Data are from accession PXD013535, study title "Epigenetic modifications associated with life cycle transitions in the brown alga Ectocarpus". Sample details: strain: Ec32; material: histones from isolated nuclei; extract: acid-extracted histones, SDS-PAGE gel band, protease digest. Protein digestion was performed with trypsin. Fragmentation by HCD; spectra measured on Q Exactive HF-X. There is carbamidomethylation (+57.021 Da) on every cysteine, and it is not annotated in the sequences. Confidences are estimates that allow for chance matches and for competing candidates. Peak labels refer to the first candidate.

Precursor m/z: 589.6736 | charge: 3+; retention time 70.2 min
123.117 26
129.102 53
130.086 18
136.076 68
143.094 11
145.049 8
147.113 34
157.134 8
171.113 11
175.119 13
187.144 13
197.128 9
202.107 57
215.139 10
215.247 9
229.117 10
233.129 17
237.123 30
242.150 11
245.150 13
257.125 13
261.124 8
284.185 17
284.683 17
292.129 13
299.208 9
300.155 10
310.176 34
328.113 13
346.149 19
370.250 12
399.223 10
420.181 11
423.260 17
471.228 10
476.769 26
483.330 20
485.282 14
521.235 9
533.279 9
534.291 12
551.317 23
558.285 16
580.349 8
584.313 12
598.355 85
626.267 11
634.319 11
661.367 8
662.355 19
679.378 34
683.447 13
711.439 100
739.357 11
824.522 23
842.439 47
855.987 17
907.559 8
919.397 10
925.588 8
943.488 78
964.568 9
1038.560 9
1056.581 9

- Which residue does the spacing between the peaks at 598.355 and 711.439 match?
  Between the peaks lies a gap of 113.084, matching leucine or isoleucine (L/I), for which the residue mass is 113.084.

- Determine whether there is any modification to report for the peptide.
  No.

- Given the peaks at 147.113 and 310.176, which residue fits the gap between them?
  It works out to 163.063, which fits tyrosine (Y) (residue mass 163.063).

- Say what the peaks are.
  y1	147.11
y2	310.18
y3	423.26
y4	551.32
y5	679.38
y6	842.44
y7	943.49
y8	1056.58
b3	299.21
b5	483.33
b6	598.36
b7	711.44
b8	824.52
y1-H2O	129.10
y1-NH3	130.09
y4-NH3	534.29
y5-NH3	662.36
y8-H2O	1038.56
b6-H2O	580.35
b9-H2O	907.56
a7	683.45
int(AV)	171.11
int(LT-CO)	187.14
int(LT-H2O)	197.13
int(LT)	215.14
int(LD)	229.12
int(QL)	242.15
int(QQ)	257.13
int(YQ)	292.13
int(ALD)	300.16
int(VALD)	399.22
int(TYQQ)	521.24
imm(Y)	136.08

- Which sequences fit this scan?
  KAVALDLLTYQQLYK - almost certain, 99%

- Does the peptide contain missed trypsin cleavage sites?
  No cut occurred after K1, so the count is 1.

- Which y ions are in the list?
  y1, y2, y3, y4, y5, y6, y7 and y8.

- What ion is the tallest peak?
  That's b7 at m/z 711.439, in other words the first 7 residues (KAVALDL), charge 1+.